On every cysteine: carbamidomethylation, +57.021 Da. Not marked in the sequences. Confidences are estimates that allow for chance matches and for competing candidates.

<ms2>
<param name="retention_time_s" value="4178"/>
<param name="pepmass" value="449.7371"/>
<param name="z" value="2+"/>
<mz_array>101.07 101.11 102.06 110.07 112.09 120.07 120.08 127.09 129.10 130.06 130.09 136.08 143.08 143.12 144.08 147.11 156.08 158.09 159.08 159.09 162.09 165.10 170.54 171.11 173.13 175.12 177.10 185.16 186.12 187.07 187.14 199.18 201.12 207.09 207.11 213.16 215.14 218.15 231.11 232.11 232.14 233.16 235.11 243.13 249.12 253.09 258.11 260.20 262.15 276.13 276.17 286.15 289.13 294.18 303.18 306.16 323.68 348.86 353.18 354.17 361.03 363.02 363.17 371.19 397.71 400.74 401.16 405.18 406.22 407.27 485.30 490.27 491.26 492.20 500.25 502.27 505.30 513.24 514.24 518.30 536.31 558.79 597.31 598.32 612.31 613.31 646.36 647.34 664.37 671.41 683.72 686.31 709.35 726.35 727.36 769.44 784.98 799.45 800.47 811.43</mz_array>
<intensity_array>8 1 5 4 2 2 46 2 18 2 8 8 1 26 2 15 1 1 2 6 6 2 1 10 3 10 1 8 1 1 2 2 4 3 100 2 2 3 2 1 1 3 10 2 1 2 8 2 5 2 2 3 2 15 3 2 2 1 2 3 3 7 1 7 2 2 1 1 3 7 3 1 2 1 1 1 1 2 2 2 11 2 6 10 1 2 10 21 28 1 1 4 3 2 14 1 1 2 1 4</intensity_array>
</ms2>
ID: SFQELFK
Certainty: 0.99
Next best: n/a
Modifications: none; Formula: C43H63N9O12; Theoretical neutral mass: 897.4596 Da; Precursor error: +0.0 ppm; Bond coverage: 6 of 6; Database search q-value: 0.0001; Observed mass: 897.460 Da; Order taken from the database: none
Labelled peaks: 147.11 (y1), 294.18 (y2), 407.27 (y3), 536.31 (y4), 664.37 (y5), 811.43 (y6), 406.22 (y6^2), 235.11 (b2), 363.17 (b3), 129.10 (y1-18), 130.09 (y1-17), 276.17 (y2-18), 518.30 (y4-18), 646.36 (y5-18), 647.34 (y5-17), 323.68 (y5-18^2), 397.71 (y6-17^2), 207.11 (a2), 215.14 (internal-EL-28), 243.13 (internal-EL), 258.11 (internal-QE), 276.13 (internal-FQ), 353.18 (internal-QEL-18), 371.19 (internal-QEL), 405.18 (internal-FQE), 101.07 (imm(Q)), 101.11 (imm(K)), 102.06 (imm(E)), 120.08 (imm(F))

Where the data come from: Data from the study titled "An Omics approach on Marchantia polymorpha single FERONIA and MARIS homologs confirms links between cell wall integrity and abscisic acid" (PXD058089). The material is from Marchantia polymorpha. The sample: run type: fraction series; material: thallus with rhizoids; pooled conditions: Tak-1, Tak-2, Mpfer-1, Mpmri-1; extract: strong cation exchange fractionation; fraction: SCX fraction 8. Digestion of the proteins employed trypsin. Instrument: Q Exactive Plus, HCD.